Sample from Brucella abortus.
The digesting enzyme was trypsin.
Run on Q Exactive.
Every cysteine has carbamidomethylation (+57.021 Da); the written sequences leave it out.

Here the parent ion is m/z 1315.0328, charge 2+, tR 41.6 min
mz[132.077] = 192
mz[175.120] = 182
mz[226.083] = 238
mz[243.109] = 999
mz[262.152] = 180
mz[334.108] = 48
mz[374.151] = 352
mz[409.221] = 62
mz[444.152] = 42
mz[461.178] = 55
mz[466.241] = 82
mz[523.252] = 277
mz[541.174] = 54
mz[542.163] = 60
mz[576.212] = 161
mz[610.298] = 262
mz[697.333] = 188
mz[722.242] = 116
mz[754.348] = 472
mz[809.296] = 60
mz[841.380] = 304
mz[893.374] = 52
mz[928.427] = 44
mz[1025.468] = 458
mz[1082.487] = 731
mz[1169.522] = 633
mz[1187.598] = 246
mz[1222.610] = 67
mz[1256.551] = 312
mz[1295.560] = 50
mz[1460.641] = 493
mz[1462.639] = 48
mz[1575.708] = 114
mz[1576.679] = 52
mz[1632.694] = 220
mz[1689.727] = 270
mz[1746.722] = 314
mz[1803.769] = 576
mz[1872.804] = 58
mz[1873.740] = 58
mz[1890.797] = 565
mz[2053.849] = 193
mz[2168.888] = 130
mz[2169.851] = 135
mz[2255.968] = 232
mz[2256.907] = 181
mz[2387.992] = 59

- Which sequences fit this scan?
  * NQMSDYSGGGGDFGSSGPSSGSSGGFSR [very strong]

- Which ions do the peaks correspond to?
  175.120 y1; 226.083 b2-NH3; 243.109 b2; 262.152 y2; 334.108 int(MSD); 374.151 b3; 409.221 y3; 444.152 b4-NH3; 461.178 b4; 466.241 y4; 576.212 b5; 610.298 y6; 697.333 y7; 722.242 b6-NH3; 754.348 y8; 841.380 y9; 893.374 y21-H2O++; 928.427 y10; 1025.468 y11; 1082.487 y12; 1169.522 y13; 1256.551 y14; 1295.560 y15-H2O; 1460.641 y16; 1632.694 y18; 1689.727 y19; 1746.722 y20; 1803.769 y21; 1872.804 y22-H2O; 1873.740 y22-NH3; 1890.797 y22; 2053.849 y23; 2168.888 y24

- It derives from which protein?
  Single-stranded DNA-binding protein (ssb, P0C118), residues 133 to 160.